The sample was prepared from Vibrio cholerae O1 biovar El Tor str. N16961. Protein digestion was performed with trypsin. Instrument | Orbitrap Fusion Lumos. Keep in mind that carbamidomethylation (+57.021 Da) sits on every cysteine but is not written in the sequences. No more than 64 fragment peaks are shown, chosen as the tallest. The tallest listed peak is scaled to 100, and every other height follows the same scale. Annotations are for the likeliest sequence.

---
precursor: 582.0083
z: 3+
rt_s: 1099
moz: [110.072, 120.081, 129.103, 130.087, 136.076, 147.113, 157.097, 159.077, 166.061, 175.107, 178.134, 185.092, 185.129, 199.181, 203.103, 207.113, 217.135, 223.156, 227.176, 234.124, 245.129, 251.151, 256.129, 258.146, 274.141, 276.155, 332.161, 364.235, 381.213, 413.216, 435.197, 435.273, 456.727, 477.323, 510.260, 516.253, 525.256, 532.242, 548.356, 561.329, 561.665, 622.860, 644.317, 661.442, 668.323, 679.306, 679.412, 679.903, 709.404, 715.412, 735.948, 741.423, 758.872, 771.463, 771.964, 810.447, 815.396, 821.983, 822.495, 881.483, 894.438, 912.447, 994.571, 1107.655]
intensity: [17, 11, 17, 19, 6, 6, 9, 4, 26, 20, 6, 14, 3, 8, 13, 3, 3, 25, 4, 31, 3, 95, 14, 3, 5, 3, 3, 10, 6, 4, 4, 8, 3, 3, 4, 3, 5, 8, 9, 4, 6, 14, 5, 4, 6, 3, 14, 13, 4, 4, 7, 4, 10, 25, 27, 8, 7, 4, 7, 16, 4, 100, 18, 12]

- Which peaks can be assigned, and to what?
  147.11,y_1 +K
276.16,y_2 +E
413.22,y_3 +H
207.11,y_3(2+)
709.40,y_6 +KPA
810.45,y_7 +T
881.48,y_8 +A
994.57,y_9 +L
1107.66,y_10 +L
622.86,y_11(2+) +H
679.41,y_12(2+) +L
735.95,y_13(2+) +I
771.46,y_14(2+) +A
821.98,y_15(2+) +T
203.10,b_2 +TT
274.14,b_3 +A
129.10,y_1-H2O
130.09,y_1-NH3
258.15,y_2-H2O
185.09,b_2-H2O
256.13,b_3-H2O
175.11,a_2
364.24,int. ILH
435.20,int. PAHE
435.27,int. AILH
477.32,int. ILHL
110.07,imm(H)
771.96,y_14(2+) 13C

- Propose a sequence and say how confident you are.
  #1 TTAILHLLATKPAHEK	confident, 99%
Probably co-isolated: LHPFSAEFSK, charge 2, m/z 581.80; its peaks: b_2 251.15, y_3 381.21, y_4 510.26, y_6 668.32, y_7 815.40, y_8 912.45